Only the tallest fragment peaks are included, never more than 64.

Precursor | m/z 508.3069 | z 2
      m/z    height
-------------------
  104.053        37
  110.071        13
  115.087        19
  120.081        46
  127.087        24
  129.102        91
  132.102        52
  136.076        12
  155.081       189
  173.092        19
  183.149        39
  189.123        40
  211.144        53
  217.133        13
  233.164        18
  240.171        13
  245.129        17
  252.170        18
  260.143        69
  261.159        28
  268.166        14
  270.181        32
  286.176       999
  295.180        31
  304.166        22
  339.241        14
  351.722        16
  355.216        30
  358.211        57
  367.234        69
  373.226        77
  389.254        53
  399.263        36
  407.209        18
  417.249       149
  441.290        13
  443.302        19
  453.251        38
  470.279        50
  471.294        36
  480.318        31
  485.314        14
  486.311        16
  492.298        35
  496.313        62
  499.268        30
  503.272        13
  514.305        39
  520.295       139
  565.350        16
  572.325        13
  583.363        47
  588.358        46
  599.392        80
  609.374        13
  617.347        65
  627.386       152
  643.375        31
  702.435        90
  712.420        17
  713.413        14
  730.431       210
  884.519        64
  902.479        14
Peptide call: MKLFPLPGI
Estimated probability: 0.99
Elemental formula: C50H82N10O10S
Theoretical neutral mass: 1014.5936 Da
Mass error: +5.5 ppm
Explained intensity: 68%
Protein match: Histidinol-phosphatase (Amuc_1427, B2UKX6)
Residues: 261-269
Species: Akkermansia muciniphila
Neutral mass: 1014.599 Da
Peaks accounted for:
- 104.05: imm(M)
- 120.08: imm(F)
- 127.09: int. PG-CO
- 132.10: y1
- 155.08: int. PG
- 183.15: int. PL-CO
- 189.12: y2
- 211.14: int. PL
- 217.13: int. FP-CO
- 233.16: int. LF-CO
- 245.13: int. FP
- 260.14: b2
- 261.16: int. LF
- 268.17: y3-H2O
- 286.18: y3
- 355.22: b3-H2O
- 358.21: int. LFP
- 373.23: b3
- 389.25: int. KLF
- 399.26: y4
- 471.29: int. LFPL
- 492.30: a4
- 496.31: y5
- 503.27: b4-NH3
- 520.30: b4
- 617.35: b5
- 643.38: y6
- 702.44: a6
- 712.42: b6-H2O
- 730.43: b6

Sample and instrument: The sample was sourced from Akkermansia muciniphila ATCC BAA-835. Experimental condition: strain: MucT (ATCC BAA-835); material: cells; medium: basal medium; treatment: vehicle control; time: 21 h. Proteins were cut into peptides with trypsin. How were the spectra acquired? On Orbitrap Exploris 480, using HCD.